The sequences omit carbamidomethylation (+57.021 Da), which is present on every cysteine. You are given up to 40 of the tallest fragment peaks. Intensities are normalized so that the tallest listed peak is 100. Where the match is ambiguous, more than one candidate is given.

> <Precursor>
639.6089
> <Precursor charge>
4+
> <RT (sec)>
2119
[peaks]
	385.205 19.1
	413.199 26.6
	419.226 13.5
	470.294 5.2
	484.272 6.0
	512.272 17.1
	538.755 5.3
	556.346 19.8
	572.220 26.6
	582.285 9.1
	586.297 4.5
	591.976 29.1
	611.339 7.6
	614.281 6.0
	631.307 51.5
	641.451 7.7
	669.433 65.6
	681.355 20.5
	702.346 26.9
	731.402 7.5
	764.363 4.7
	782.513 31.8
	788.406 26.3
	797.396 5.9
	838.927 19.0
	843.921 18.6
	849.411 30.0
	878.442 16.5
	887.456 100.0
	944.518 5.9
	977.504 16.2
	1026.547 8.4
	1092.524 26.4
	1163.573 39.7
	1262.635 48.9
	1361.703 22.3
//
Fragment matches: 419.226 (y(4)) | 631.307 (y(6) +PD) | 702.346 (y(7) +A) | 849.411 (y(8) +F) | 977.504 (y(9) +K) | 1092.524 (y(10) +D) | 1163.573 (y(11) +A) | 582.285 (y(11)^2) | 1262.635 (y(12) +V) | 1361.703 (y(13) +V) | 681.355 (y(13)^2) | 788.406 (y(15)^2 +DV) | 838.927 (y(16)^2 +T) | 887.456 (y(17)^2 +P) | 591.976 (y(17)^3) | 556.346 (b(6)) | 669.433 (b(7) +L) | 782.513 (b(8) +L) | 614.281 (y(6)-NH3) | 878.442 (y(17)-H2O^2) | 512.272 (internal-PTDVV) | 611.339 (internal-PTDVVV)
First choice: AKGVSLLLPTDVVVADKFAPDANSK
P(correct): 0.99
Error: +2.3 ppm
Matched intensity: 81%
Bonds covered: 14 of 24
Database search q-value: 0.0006
Taxon: Arabidopsis thaliana

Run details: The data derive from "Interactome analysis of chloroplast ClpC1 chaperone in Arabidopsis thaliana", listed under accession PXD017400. Sample from Arabidopsis thaliana. Proteins were digested with trypsin. Which instrument? Q Exactive.